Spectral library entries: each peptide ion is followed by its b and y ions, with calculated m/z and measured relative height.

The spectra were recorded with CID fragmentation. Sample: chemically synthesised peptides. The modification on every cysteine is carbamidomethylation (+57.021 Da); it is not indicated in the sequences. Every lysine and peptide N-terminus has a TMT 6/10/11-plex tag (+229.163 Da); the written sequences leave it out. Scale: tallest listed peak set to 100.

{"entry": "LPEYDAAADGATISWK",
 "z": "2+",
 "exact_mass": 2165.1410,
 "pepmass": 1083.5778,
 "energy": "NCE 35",
 "moz": [343.254, 376.276, 562.355, 569.350, 649.387, 717.875, 732.413, 762.471, 847.440, 863.519, 912.454, 918.477, 934.556, 989.514, 991.577, 1060.551, 1106.604, 1175.578, 1177.641, 1232.600, 1248.679, 1303.637, 1319.716, 1404.684, 1434.743, 1517.769, 1597.806, 1604.801, 1823.901],
 "I": [20, 11, 15, 10, 36, 3, 5, 14, 67, 18, 8, 14, 7, 17, 100, 17, 19, 75, 24, 4, 13, 8, 56, 4, 9, 6, 7, 4, 44],
 "ann": ["b1", "y1", "y2", "b3", "y3", "y12 2+", "b4", "y4", "b5", "y5", "y15 2+", "b6", "y6", "b7", "y7", "b8", "y8", "b9", "y9", "b10", "y10", "b11", "y11", "b12", "y12", "b13", "y13", "b14", "y15"]}

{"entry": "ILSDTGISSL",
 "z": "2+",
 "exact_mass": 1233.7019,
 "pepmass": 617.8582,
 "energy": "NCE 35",
 "moz": [219.134, 306.166, 343.254, 419.250, 456.338, 476.271, 543.370, 577.319, 658.397, 759.445, 779.378, 816.466, 892.462, 929.551, 1016.583, 1103.615],
 "I": [6, 17, 4, 2, 7, 3, 100, 4, 4, 4, 4, 8, 2, 59, 16, 2],
 "ann": ["y2", "y3", "b1", "y4", "b2", "y5", "b3", "y6", "b4", "b5", "y8", "b6", "y9", "b7", "b8", "b9"]}

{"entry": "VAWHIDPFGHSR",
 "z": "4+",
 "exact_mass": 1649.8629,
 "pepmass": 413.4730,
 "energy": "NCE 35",
 "moz": [131.579, 175.119, 228.619, 234.122, 262.151, 302.154, 329.239, 350.680, 355.846, 362.211, 399.210, 400.276, 408.193, 418.753, 441.551, 456.231, 463.914, 464.735, 476.266, 524.792, 533.265, 586.355, 598.327, 603.300, 626.837, 700.353, 723.414],
 "I": [2, 9, 3, 1, 7, 4, 2, 67, 7, 24, 14, 7, 10, 2, 1, 18, 2, 11, 100, 18, 7, 4, 2, 4, 9, 4, 1],
 "ann": ["y2 2+", "y1", "y4 2+", "y6 3+", "y2", "y5 2+", "b1", "y6 2+", "y9 3+", "b4 2+", "y3", "b2", "y7 2+", "b5 2+", "y11 3+", "y4", "b10 3+", "y8 2+", "b6 2+", "b7 2+", "y9 2+", "b3", "b8 2+", "y5", "b9 2+", "y6", "b4"]}

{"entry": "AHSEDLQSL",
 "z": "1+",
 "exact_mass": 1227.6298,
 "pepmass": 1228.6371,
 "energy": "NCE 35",
 "moz": [438.266, 525.298, 654.341, 769.368, 882.452, 928.437, 1010.510, 1097.542],
 "I": [9, 6, 15, 100, 38, 20, 78, 24],
 "ann": ["b2", "b3", "b4", "b5", "b6", "y8", "b7", "b8"]}

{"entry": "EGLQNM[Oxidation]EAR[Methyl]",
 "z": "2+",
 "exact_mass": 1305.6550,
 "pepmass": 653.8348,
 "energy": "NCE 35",
 "moz": [189.135, 260.172, 359.213, 389.214, 416.234, 474.732, 529.318, 536.250, 657.377, 771.420, 778.351, 891.435, 918.455, 948.457, 1047.498, 1118.535],
 "I": [6, 100, 31, 4, 9, 1, 27, 2, 10, 18, 10, 3, 8, 33, 84, 32],
 "ann": ["y1", "y2", "b1", "y3", "b2", "y8 2+", "b3", "y4", "b4", "b5", "y6", "y7", "b6", "y8", "b7", "b8"]}

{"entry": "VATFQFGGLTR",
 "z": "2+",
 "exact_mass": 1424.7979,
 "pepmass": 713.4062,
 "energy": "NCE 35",
 "moz": [276.167, 329.239, 389.251, 400.276, 446.272, 501.323, 503.294, 648.392, 650.362, 776.450, 778.421, 923.519, 925.489, 980.540, 1026.537, 1037.562, 1097.574, 1150.646, 1251.693],
 "I": [2, 24, 1, 18, 2, 15, 8, 11, 13, 35, 14, 16, 25, 11, 38, 24, 100, 16, 13],
 "ann": ["y2", "b1", "y3", "b2", "y4", "b3", "y5", "b4", "y6", "b5", "y7", "b6", "y8", "b7", "y9", "b8", "y10", "b9", "b10"]}

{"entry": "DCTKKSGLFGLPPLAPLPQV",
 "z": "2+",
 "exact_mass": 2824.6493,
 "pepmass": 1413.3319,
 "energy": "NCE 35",
 "moz": [553.334, 624.372, 834.508, 891.513, 931.561, 948.055, 963.533, 996.581, 1044.645, 1101.667, 1137.168, 1185.695, 1241.237, 1242.237, 1248.735, 1320.791, 1354.792, 1464.845, 1577.929, 1724.997, 1782.019, 1895.103, 1992.156],
 "I": [7, 3, 2, 18, 61, 76, 2, 10, 2, 24, 37, 5, 5, 59, 1, 5, 4, 2, 7, 10, 12, 100, 2],
 "ann": ["y5", "y6", "y8", "b10 2+", "y9", "b11 2+", "b4", "b12 2+", "y10", "y11", "b15 2+", "b16 2+", "y19 2+", "b17 2+", "y12", "b5", "b19 2+", "b7", "b8", "b9", "b10", "b11", "b12"]}